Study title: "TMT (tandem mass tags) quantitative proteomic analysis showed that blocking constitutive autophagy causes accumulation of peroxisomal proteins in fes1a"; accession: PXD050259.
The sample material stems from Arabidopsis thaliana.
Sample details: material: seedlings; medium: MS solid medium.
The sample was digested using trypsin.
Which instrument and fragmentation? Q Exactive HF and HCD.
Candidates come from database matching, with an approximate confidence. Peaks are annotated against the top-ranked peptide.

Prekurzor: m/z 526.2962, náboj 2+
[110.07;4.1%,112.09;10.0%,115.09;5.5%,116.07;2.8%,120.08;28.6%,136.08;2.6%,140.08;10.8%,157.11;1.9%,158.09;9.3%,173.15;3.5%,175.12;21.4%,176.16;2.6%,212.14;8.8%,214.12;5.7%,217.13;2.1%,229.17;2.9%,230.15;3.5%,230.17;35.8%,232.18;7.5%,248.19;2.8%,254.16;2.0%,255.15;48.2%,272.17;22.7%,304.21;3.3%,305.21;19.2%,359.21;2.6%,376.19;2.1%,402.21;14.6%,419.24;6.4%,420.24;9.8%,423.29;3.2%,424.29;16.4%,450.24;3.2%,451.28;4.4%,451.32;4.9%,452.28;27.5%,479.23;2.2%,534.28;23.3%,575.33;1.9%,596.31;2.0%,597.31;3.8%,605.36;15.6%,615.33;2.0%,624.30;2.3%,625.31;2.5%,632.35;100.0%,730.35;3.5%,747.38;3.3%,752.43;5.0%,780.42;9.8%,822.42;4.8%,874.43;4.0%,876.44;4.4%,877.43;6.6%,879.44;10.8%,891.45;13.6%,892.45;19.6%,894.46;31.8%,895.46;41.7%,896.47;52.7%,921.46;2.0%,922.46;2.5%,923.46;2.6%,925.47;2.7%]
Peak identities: 175.12 y1, 272.17 y2, 419.24 y3, 575.33 y5, 632.35 y6, 420.24 b1, 534.28 b3, 780.42 b5, 157.11 y1-H2O, 158.09 y1-NH3, 254.16 y2-H2O, 255.15 y2-NH3, 402.21 y3-NH3, 615.33 y6-NH3, 752.43 a5, 214.12 int. GGV, 112.09 Imm-R-NH3, 120.08 Imm-F, 305.21 intact tag
Putative peptide: (tmtpro)-N(deam)GGVFPR - 0.99
PTMs: a TMTpro tag on the N-terminus and deamidation on N1 | Mass error: -0.4 ppm | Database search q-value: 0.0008 | Neutral mass: 1050.578 Da | Residues whose order the peaks leave open: none